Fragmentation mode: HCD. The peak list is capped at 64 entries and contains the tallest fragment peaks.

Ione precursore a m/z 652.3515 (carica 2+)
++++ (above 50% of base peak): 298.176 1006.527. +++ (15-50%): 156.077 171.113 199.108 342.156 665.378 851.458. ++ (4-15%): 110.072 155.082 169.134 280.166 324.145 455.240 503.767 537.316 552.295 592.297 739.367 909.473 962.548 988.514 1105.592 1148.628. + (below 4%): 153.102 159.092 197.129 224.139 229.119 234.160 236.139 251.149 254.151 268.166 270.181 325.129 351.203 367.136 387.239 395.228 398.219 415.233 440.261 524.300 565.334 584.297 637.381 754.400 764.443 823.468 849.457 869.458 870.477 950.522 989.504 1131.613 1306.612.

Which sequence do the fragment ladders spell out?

The precursor, m/z 652.3515 with charge state 2+, has neutral mass 1302.688 Da.

Starting from water plus a proton (19.018), the y series reads from the C-terminus:
y1 156.077: +137.059 = H
y2 342.156: +186.079 = W
y3 455.240: +113.084 = L/I
y4 592.297: +137.057 = H
y5 739.367: +147.070 = F
y7 909.473: +170.106 = a gap consistent with A + V, or G + L/I
y8 1006.527: +97.054 = P
y9 1105.592: +99.065 = V
From the final y ion to the whole peptide (MH+): 198.10 = a gap consistent with P + T

Beginning at a proton (1.007), read the b ions from the N-terminus:
b2 199.108: +198.101 = a gap consistent with P + T
b3 298.176: +99.068 = V
b4 395.228: +97.052 = P
b6 565.334: +170.106 = a gap consistent with A + V, or G + L/I
b8 849.457: +284.123 = a gap consistent with F + H
b9 962.548: +113.091 = L/I
b10 1148.628: +186.080 = W
What is left from the last b ion to MH+ less water: 137.06 = H

Together the steps give [198.101 Da]VP[170.106 Da]FHLWH, with each open stretch written as its mass. I and L are not distinguished.

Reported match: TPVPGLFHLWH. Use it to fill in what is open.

The gap of 198.101 is TP, calculated 198.100.
The gap of 170.106 is GL, calculated 170.106.
Calculated mass 1302.687 Da; observed 1302.688 Da.

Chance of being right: 99%
Peaks accounted for: 1006.527 is y8; 298.176 is b3; 156.077 is y1; 199.108 is b2; 665.378 is PGLFHL internal; 171.113 is a2; 342.156 is y2; 110.072 is imm(H); 1148.628 is b10; 280.166 is b3-18; 503.767 is y8^2; 739.367 is y5; 552.295 is PGLFH internal; 909.473 is y7; 455.240 is y3; 592.297 is y4; 1105.592 is y9; 962.548 is b9; 155.082 is PG internal; 324.145 is y2-18; 169.134 is PV-28 internal; 268.166 is PGL internal; 197.129 is PV internal; 254.151 is VPG internal; 398.219 is LFH internal; 159.092 is imm(W); 415.233 is PGLF internal; 849.457 is b8; 251.149 is HL internal; 565.334 is b6; 270.181 is a3; 351.203 is PVPG internal; 584.297 is FHLW internal; 395.228 is b4